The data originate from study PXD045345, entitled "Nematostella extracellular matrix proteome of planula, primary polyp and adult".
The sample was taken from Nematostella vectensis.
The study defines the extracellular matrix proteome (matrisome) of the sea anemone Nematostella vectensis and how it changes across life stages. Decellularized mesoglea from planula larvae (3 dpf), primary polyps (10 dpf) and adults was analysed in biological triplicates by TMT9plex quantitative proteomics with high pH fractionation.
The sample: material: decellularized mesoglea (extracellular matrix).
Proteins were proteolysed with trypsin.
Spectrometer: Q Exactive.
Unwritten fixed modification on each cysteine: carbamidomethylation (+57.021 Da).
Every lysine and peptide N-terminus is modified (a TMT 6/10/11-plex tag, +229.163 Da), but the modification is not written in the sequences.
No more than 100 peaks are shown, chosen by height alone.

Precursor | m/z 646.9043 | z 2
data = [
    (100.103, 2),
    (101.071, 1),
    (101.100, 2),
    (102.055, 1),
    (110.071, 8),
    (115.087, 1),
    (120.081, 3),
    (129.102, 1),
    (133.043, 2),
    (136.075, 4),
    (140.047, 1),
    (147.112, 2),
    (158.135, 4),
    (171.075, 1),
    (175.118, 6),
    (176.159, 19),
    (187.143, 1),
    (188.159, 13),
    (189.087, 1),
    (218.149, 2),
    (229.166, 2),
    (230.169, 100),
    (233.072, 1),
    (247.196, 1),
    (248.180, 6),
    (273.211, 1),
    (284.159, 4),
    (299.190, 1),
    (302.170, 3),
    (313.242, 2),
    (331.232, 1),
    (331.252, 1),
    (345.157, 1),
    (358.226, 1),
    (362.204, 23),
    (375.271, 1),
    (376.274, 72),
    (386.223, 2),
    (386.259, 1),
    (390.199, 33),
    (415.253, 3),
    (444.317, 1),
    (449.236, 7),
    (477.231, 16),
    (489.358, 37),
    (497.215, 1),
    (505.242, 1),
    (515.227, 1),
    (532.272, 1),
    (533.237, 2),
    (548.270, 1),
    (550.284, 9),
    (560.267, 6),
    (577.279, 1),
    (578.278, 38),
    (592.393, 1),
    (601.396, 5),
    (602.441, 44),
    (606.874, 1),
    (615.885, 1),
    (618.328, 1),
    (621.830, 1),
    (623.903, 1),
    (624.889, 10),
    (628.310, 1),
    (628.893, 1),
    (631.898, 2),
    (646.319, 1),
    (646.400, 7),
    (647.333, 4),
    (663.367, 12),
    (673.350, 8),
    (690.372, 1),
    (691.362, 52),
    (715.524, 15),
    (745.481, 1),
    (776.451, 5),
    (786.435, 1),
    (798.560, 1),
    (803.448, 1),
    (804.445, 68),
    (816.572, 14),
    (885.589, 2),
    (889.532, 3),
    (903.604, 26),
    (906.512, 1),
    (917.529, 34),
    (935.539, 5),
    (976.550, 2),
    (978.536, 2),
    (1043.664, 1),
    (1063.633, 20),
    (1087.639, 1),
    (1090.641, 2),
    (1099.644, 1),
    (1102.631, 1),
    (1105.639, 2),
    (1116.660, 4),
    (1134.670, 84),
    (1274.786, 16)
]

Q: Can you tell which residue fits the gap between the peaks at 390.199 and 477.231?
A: The distance between the peaks is 87.032, which fits the residue mass of serine (S), 87.032.

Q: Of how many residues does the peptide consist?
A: The peptide is 7 residues long.

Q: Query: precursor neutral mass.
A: With 1.00728 as the proton mass, (m/z − 1.00728) × 2 = 1291.794 Da.

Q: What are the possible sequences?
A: CSTILIK
Est. probability: 0.99

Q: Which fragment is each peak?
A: 133.043 imm C(cam), 171.075 int. ST-H2O, 189.087 int. ST, 230.169 cleaved tag, 284.159 int. STI-H2O, 302.170 int. STI, 362.204 a1, 376.274 y1, 390.199 b1, 415.253 int. STIL, 449.236 a2, 477.231 b2, 489.358 y2, 550.284 a3, 560.267 b3-H2O, 578.278 b3, 602.441 y3, 663.367 a4, 673.350 b4-H2O, 691.362 b4, 715.524 y4, 776.451 a5, 786.435 b5-H2O, 798.560 y5-H2O, 804.445 b5, 816.572 y5, 885.589 y6-H2O, 889.532 a6, 903.604 y6, 917.529 b6

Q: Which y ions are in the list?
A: y1, y2, y3, y4, y5 and y6.

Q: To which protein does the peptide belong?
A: Sodium/potassium-transporting ATPase subunit alpha (NEMVEDRAFT_v1g245490, A7SII2), residues 554 to 560; the same sequence is also encoded elsewhere (other genes: 1).